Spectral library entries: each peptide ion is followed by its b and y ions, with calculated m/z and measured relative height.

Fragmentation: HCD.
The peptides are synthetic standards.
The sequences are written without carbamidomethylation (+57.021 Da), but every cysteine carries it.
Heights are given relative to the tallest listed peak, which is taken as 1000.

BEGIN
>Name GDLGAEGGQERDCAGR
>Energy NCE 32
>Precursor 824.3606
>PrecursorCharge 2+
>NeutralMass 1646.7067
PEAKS
175.119 [44] = y(1)
303.178 [31] = y(3)
343.161 [36] = b(4)
414.198 [22] = b(5)
463.208 [171] = y(4)
553.244 [219] = y(10)^2
578.235 [36] = y(5)
617.765 [26] = y(11)^2
653.284 [27] = y(12)^2
673.276 [31] = b(13)^2
681.794 [31] = y(13)^2
734.336 [26] = y(6)
738.336 [1000] = y(14)^2
1185.513 [119] = b(12)
1345.544 [36] = b(13)
1473.602 [31] = b(15)
END

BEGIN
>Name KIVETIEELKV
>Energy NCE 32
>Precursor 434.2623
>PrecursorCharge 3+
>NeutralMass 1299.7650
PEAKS
118.086 [390] = y(1)
242.186 [571] = b(2)
246.181 [1000] = y(2)
341.255 [182] = b(3)
359.265 [276] = y(3)
470.297 [327] = b(4)
488.308 [202] = y(4)
571.345 [853] = b(5)
617.350 [503] = y(5)
END

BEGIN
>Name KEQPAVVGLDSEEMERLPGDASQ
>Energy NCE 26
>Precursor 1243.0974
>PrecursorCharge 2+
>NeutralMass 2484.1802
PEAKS
147.076 [19] = y(1)
258.145 [30] = b(2)
386.203 [401] = b(3)
554.293 [111] = b(5)
574.247 [484] = y(6)
653.362 [410] = b(6)
687.331 [69] = y(7)
752.430 [521] = b(7)
809.452 [58] = b(8)
843.432 [125] = y(8)
916.920 [28] = y(17)^2
922.536 [117] = b(9)
956.478 [44] = b(17)^2
972.474 [52] = y(9)
1005.004 [48] = b(18)^2
1033.515 [22] = b(19)^2
1037.563 [289] = b(10)
1050.499 [148] = y(20)^2
1091.028 [1000] = b(20)^2
1103.515 [85] = y(10)
1114.529 [180] = y(21)^2
1126.547 [139] = b(21)^2
1170.063 [245] = b(22)^2
1179.050 [120] = y(22)^2
1232.558 [57] = y(11)
1253.637 [28] = b(12)
1448.632 [114] = y(13)
END

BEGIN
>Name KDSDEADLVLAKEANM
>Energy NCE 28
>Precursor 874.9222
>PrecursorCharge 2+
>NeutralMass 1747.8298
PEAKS
244.129 [262] = b(2)
264.101 [255] = y(2)
446.188 [315] = b(4)
575.231 [227] = b(5)
592.276 [548] = y(5)
646.268 [306] = b(6)
663.313 [462] = y(6)
707.857 [500] = b(13)^2
743.375 [639] = b(14)^2
761.295 [474] = b(7)
776.397 [614] = y(7)
800.397 [454] = b(15)^2
973.447 [1000] = b(9)
1086.531 [655] = b(10)
1157.568 [648] = b(11)
1174.614 [235] = y(11)
END

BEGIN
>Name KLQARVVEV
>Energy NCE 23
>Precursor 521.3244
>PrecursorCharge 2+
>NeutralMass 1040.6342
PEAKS
118.086 [84] = y(1)
242.186 [164] = b(2)
247.129 [109] = y(2)
398.264 [315] = b(7)^2
462.785 [1000] = b(8)^2
601.367 [60] = y(5)
672.404 [207] = y(6)
696.452 [83] = b(6)
795.520 [283] = b(7)
800.462 [784] = y(7)
913.547 [762] = y(8)
924.562 [106] = b(8)
END

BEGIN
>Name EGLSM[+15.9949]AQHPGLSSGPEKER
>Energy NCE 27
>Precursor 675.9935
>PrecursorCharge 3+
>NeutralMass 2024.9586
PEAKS
175.119 [145] = y(1)
187.071 [232] = b(2)
300.155 [116] = b(3)
578.801 [891] = y(11)^2
647.331 [725] = y(12)^2
711.360 [494] = y(13)^2
715.373 [136] = y(6)
746.879 [842] = y(14)^2
802.405 [148] = y(7)
820.396 [928] = y(15)^2
863.912 [1000] = y(16)^2
870.377 [141] = b(8)
889.437 [158] = y(8)
920.455 [101] = y(17)^2
1156.596 [158] = y(11)
END

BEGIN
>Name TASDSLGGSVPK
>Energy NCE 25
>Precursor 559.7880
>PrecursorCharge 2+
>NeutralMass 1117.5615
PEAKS
147.113 [94] = y(1)
173.092 [702] = b(2)
244.166 [471] = y(2)
260.124 [94] = b(3)
372.716 [25] = y(8)^2
375.151 [56] = b(4)
462.183 [45] = b(5)
473.746 [736] = y(10)^2
487.287 [66] = y(5)
544.309 [490] = y(6)
575.267 [113] = b(6)
657.393 [110] = y(7)
744.425 [170] = y(8)
859.452 [177] = y(9)
946.484 [1000] = y(10)
1017.521 [35] = y(11)
END

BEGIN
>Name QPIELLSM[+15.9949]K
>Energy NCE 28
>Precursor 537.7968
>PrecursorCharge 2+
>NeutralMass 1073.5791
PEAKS
147.113 [154] = y(1)
226.119 [13] = b(2)
294.148 [137] = y(2)
339.203 [37] = b(3)
368.699 [11] = y(6)^2
381.180 [978] = y(3)
425.241 [225] = y(7)^2
473.768 [130] = y(8)^2
494.264 [1000] = y(4)
607.348 [810] = y(5)
736.391 [774] = y(6)
849.475 [351] = y(7)
928.481 [38] = b(8)
946.528 [15] = y(8)
END

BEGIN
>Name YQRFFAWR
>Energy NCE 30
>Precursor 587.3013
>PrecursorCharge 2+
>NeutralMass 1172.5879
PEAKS
175.119 [1000] = y(1)
292.129 [289] = b(2)
361.198 [124] = y(2)
432.235 [177] = y(3)
441.740 [150] = y(6)^2
448.230 [228] = b(3)
505.770 [93] = y(7)^2
579.304 [659] = y(4)
595.299 [71] = b(4)
726.372 [618] = y(5)
742.367 [225] = b(5)
813.404 [632] = b(6)
999.484 [649] = b(7)
END

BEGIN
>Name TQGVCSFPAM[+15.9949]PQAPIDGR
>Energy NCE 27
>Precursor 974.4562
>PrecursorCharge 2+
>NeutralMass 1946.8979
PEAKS
175.119 [9] = y(1)
230.114 [116] = b(2)
232.140 [147] = y(2)
287.135 [151] = b(3)
347.167 [50] = y(3)
386.203 [87] = b(4)
546.234 [34] = b(5)
557.304 [355] = y(5)
584.793 [77] = y(11)^2
628.341 [125] = y(6)
633.266 [20] = b(6)
658.327 [47] = y(12)^2
780.334 [85] = b(7)
781.858 [29] = y(14)^2
853.453 [677] = y(8)
859.903 [37] = y(16)^2
948.424 [29] = b(9)
1000.488 [64] = y(9)
1071.525 [35] = y(10)
1095.460 [101] = b(10)
1168.578 [1000] = y(11)
1315.646 [125] = y(12)
1320.571 [8] = b(12)
1391.608 [49] = b(13)
1402.678 [132] = y(13)
1562.709 [191] = y(14)
1718.799 [56] = y(16)
END

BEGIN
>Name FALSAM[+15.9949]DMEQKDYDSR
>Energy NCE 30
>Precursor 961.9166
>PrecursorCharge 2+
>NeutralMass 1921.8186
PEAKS
219.113 [405] = b(2)
262.151 [1000] = y(2)
332.197 [103] = b(3)
540.241 [306] = y(4)
655.268 [164] = y(5)
717.287 [110] = y(11)^2
796.322 [446] = y(13)^2
852.864 [463] = y(14)^2
911.422 [156] = y(7)
1040.464 [124] = y(8)
1171.505 [315] = y(9)
1286.532 [144] = y(10)
1504.604 [113] = y(12)
1591.636 [113] = y(13)
1661.682 [134] = b(14)
END

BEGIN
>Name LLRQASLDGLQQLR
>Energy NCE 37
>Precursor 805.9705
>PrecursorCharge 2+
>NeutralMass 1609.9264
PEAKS
175.119 [335] = y(1)
227.175 [60] = b(2)
288.203 [67] = y(2)
383.277 [194] = b(3)
416.262 [23] = y(3)
477.772 [21] = b(9)^2
511.335 [21] = b(4)
544.320 [29] = y(4)
582.372 [21] = b(5)
669.404 [30] = b(6)
692.886 [60] = y(12)^2
714.426 [1000] = y(6)
782.488 [53] = b(7)
829.453 [148] = y(7)
897.515 [716] = b(8)
942.537 [57] = y(8)
954.537 [184] = b(9)
1029.569 [225] = y(9)
1067.621 [137] = b(10)
1100.606 [234] = y(10)
1195.679 [133] = b(11)
1228.664 [167] = y(11)
1323.738 [57] = b(12)
END

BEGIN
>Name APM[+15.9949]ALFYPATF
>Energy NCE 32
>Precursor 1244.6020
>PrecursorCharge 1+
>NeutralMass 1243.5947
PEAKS
166.086 [16] = y(1)
169.097 [119] = b(2)
267.134 [143] = y(2)
316.133 [1000] = b(3)
338.171 [16] = y(3)
387.170 [728] = b(4)
435.224 [497] = y(4)
500.254 [799] = b(5)
598.287 [320] = y(5)
647.322 [743] = b(6)
745.356 [14] = y(6)
810.385 [290] = b(7)
907.438 [25] = b(8)
978.475 [13] = b(9)
1079.523 [9] = b(10)
END

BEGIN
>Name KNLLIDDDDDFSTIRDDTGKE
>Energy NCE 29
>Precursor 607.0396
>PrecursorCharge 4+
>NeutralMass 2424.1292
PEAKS
148.060 [684] = y(1)
276.155 [84] = y(2)
333.177 [61] = y(3)
356.229 [196] = b(3)
410.693 [39] = y(7)^2
434.225 [179] = y(4)
467.235 [53] = y(8)^2
469.313 [810] = b(4)
517.759 [211] = y(9)^2
561.275 [1000] = y(10)^2
582.397 [507] = b(5)
634.810 [718] = y(11)^2
692.323 [604] = y(12)^2
697.424 [135] = b(6)
749.836 [456] = y(13)^2
807.350 [315] = y(14)^2
812.451 [104] = b(7)
864.863 [242] = y(15)^2
922.377 [279] = y(16)^2
927.478 [88] = b(8)
1042.505 [72] = b(9)
1157.532 [69] = b(10)
END